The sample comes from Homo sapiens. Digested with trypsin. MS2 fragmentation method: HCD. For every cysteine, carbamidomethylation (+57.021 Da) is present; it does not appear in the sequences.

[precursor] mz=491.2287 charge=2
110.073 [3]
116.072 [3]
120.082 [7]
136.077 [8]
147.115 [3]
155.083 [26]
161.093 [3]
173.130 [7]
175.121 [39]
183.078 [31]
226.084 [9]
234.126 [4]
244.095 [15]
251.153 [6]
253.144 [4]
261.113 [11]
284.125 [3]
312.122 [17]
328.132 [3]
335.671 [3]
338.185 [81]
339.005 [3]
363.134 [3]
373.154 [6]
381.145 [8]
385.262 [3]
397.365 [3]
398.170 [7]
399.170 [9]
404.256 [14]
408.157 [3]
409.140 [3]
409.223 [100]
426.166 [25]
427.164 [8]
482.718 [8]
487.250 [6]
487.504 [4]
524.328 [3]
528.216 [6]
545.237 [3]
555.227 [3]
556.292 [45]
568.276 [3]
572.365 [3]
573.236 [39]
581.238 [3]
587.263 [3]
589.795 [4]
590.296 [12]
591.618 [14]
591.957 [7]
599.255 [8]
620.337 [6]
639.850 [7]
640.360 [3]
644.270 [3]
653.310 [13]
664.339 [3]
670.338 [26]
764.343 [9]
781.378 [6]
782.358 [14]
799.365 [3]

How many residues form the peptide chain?
It contains 8 residues.

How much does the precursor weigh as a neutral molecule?
A neutral mass of 980.443 Da follows from (m/z − 1.00728) × 2.

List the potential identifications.
(-17.03)-QAENFAYR
Posterior probability: 99%
Could also be: n/a

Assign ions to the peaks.
y1 at 175.12, y2 at 338.19, y3 at 409.22, y4 at 556.29, y5 at 670.34, y5++ at 335.67, b2 at 183.08, b3 at 312.12, b4 at 426.17, b5 at 573.24, b6 at 644.27, y5-NH3 at 653.31, y6-NH3 at 782.36, b4-H2O at 408.16, b4-NH3 at 409.14, b5-H2O at 555.23, a2 at 155.08, a3 at 284.13, a4 at 398.17, a5 at 545.24, prec-NH3++ at 482.72, int(EN-H2O) at 226.08, int(EN) at 244.10, imm F at 120.08, imm Y at 136.08

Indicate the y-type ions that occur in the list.
y1, y2, y3, y4 and y5.